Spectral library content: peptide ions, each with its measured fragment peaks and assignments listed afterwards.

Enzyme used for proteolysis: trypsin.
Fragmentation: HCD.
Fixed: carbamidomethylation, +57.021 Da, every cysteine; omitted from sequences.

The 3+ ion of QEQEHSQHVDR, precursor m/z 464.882
mz 101.072; h 0.33; label a1
mz 102.056; h 0.12; label E immonium
mz 110.072; h 1.00; label H immonium
mz 129.066; h 0.11
mz 167.082; h 0.12
mz 175.119; h 0.51; label y1
mz 195.076; h 0.17
mz 212.103; h 0.14
mz 213.087; h 0.12
mz 227.042; h 0.07
mz 230.113; h 0.07; label a2
mz 240.098; h 0.23; label b2-H2O
mz 241.085; h 0.16; label b2-NH3
mz 249.099; h 0.11
mz 258.107; h 0.11; label b2
mz 263.641; h 0.32; label y4^2
mz 290.147; h 0.17; label y2
mz 303.636; h 0.12
mz 317.632; h 0.13; label b5-H2O^2
mz 319.156; h 0.08; label y5-NH3^2
mz 344.661; h 0.10
mz 361.026; h 0.10
mz 368.155; h 0.07; label b3-H2O
mz 369.141; h 0.09; label b3-NH3
mz 371.185; h 0.08; label y6^2
mz 373.174; h 0.08
mz 389.215; h 0.43; label y3
mz 439.716; h 0.28; label y7^2
mz 452.872; h 0.07
mz 453.203; h 0.18
mz 458.877; h 0.40; label precursor-H2O^3
mz 459.209; h 0.59; label precursor-NH3^3
mz 495.230; h 0.12; label y8-H2O^2
mz 497.203; h 0.08; label b4-H2O
mz 526.275; h 0.34; label y4
mz 559.258; h 0.08; label y9-H2O^2
mz 559.754; h 0.19; label y9-NH3^2
mz 654.328; h 0.07; label y5
mz 732.347; h 0.09
mz 741.363; h 0.32; label y6
ID confidence: high, 99%

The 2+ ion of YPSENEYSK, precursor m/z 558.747
mz 84.081; h 0.27; label K-NH3 immonium
mz 86.097; h 0.30
mz 110.072; h 0.08
mz 122.082; h 0.05
mz 129.103; h 0.34; label y1-H2O
mz 130.086; h 0.15; label y1-NH3
mz 136.076; h 1.00; label Y immonium
mz 141.102; h 0.13
mz 147.044; h 0.10
mz 147.113; h 0.34; label y1
mz 157.097; h 0.07; label int. PS-CO
mz 159.076; h 0.07
mz 169.097; h 0.06
mz 175.119; h 0.10
mz 182.081; h 0.08
mz 185.093; h 0.08; label int. PS
mz 185.129; h 0.05
mz 191.085; h 0.08
mz 200.140; h 0.06
mz 201.124; h 0.09
mz 218.150; h 0.39
mz 219.080; h 0.08
mz 229.117; h 0.24
mz 233.128; h 0.15; label a2
mz 234.146; h 0.14; label y2
mz 244.094; h 0.06; label int. EN
mz 261.124; h 0.08; label b2
mz 288.101; h 0.07
mz 331.234; h 0.15
mz 342.203; h 0.29
mz 397.210; h 0.10; label y3
mz 413.239; h 0.07
mz 477.215; h 0.63; label y8^2
mz 522.761; h 0.19
mz 640.292; h 0.10; label y5
mz 769.331; h 0.09; label y6
mz 838.367; h 0.05; label y7-H2O
mz 856.367; h 0.44; label y7
mz 947.462; h 0.10
mz 953.421; h 0.20; label y8
ID confidence: high, 99%

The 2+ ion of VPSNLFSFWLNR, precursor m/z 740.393
mz 120.081; h 0.29; label F immonium
mz 136.076; h 0.09
mz 157.097; h 0.14; label int. PS-CO
mz 159.092; h 0.08; label W immonium
mz 167.081; h 0.06; label int. PS-H2O
mz 169.134; h 0.27; label a2
mz 175.119; h 0.19; label y1
mz 185.092; h 0.21; label int. PS
mz 187.108; h 0.11
mz 197.129; h 0.22; label b2
mz 200.139; h 0.06
mz 202.082; h 0.13; label int. SN
mz 244.166; h 0.07
mz 272.135; h 0.07; label y2-NH3
mz 281.124; h 0.20; label int. PSN-H2O
mz 284.160; h 0.06; label b3
mz 289.162; h 0.13; label y2
mz 299.135; h 0.50; label int. PSN
mz 315.166; h 0.07; label int. SNL
mz 384.225; h 0.24
mz 385.222; h 0.07; label y3-NH3
mz 398.204; h 0.13; label b4
mz 402.246; h 0.14; label y3
mz 412.220; h 0.31; label int. PSNL
mz 483.293; h 0.13; label a5
mz 511.288; h 0.07; label b5
mz 531.296; h 0.06
mz 559.290; h 0.06; label int. PSNLF
mz 588.325; h 0.21; label y4
mz 682.346; h 0.10; label y11-NH3^2
mz 690.856; h 0.20; label y11^2
mz 735.394; h 0.21; label y5
mz 822.426; h 0.71; label y6
mz 969.494; h 1.00; label y7
mz 1082.580; h 0.24; label y8
mz 1196.620; h 0.24; label y9
mz 1266.639; h 0.09
mz 1283.654; h 0.56; label y10
mz 1294.631; h 0.07
mz 1380.711; h 0.12; label y11
ID confidence: high, 99%

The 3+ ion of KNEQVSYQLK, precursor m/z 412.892
mz 86.097; h 0.72; label L/I immonium
mz 101.072; h 0.56; label Q immonium
mz 110.072; h 0.31
mz 120.081; h 0.21
mz 129.103; h 0.53; label y1-H2O
mz 130.087; h 0.18; label y1-NH3
mz 136.076; h 1.00; label Y immonium
mz 147.113; h 0.32; label y1
mz 155.082; h 0.14
mz 173.129; h 0.51
mz 175.119; h 0.16
mz 185.165; h 0.41
mz 223.108; h 0.43
mz 225.099; h 0.14
mz 235.120; h 0.27
mz 243.109; h 0.21
mz 243.146; h 0.13; label b2
mz 251.103; h 0.17
mz 260.197; h 0.33; label y2
mz 268.645; h 0.17
mz 285.135; h 0.15
mz 292.129; h 0.23
mz 342.156; h 0.16
mz 370.245; h 0.15; label y3-H2O
mz 371.230; h 0.23; label y3-NH3
mz 379.162; h 0.28; label int. SYQ
mz 389.215; h 0.35
mz 466.195; h 0.13
mz 477.221; h 0.27
mz 483.221; h 0.24; label b4-NH3
mz 500.247; h 0.29; label b4
mz 510.246; h 0.25
mz 551.320; h 0.31; label y4
mz 611.316; h 0.16
mz 613.239; h 0.26
mz 614.328; h 0.15
mz 623.303; h 0.17
mz 638.352; h 0.62; label y5
mz 661.357; h 0.14
mz 664.322; h 0.20
ID confidence: high, 99%